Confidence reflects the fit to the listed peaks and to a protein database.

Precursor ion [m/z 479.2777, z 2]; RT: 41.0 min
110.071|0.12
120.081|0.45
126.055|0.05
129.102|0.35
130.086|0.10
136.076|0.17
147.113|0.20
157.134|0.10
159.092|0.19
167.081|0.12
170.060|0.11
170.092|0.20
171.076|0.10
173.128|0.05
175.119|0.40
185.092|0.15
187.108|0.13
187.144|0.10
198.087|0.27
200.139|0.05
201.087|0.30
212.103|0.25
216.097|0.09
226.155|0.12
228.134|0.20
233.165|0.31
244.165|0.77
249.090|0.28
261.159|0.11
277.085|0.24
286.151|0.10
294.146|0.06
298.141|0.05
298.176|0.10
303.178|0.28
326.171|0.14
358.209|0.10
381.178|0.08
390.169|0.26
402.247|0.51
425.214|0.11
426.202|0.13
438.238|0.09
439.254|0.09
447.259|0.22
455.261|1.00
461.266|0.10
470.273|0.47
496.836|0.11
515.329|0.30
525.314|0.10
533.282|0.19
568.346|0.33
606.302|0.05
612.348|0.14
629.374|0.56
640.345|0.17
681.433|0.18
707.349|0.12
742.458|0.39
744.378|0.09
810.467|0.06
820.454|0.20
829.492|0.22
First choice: QSLNIVQR
Certainty: very strong
Runners-up: n/a
Molecular formula: C40H72N14O13 | Intensity explained: 38% | Backbone bonds with an ion: 7 of 7 | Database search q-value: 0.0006 | Protein: VHS domain-containing protein (LOC101256571, A0A3Q7FN52) | Residues: 269-276 | Taxon: Solanum lycopersicum | Precursor neutral mass: 956.541 Da | Residues whose order the peaks leave open: none
Identified fragments: NIVQ internal (455.261) | y5 (629.374) | y3 (402.247) | precursor-18(2+) (470.273) | y1 (175.119) | y6 (742.458) | y4 (515.329) | y2 (303.178) | b2-18 (198.087) | y7 (829.492) | y5-17 (612.348) | b4-17 (426.202) | b4-18 (425.214) | y2-17 (286.151) | b2 (216.097)

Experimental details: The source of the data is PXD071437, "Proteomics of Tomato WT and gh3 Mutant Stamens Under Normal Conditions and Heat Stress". Taxonomy: Solanum lycopersicum. Proteomes of tomato Micro-Tom wild type and gh3 mutant stamens are compared. Stamens from 10 mm buds were sampled under normal conditions and after 5 days of heat stress. The design tests genotype and heat effects. Sample conditions: strain: Micro-Tom; material: stamens from 10 mm floral buds. Peptides were produced with trypsin as the protease. These spectra were measured on Q Exactive.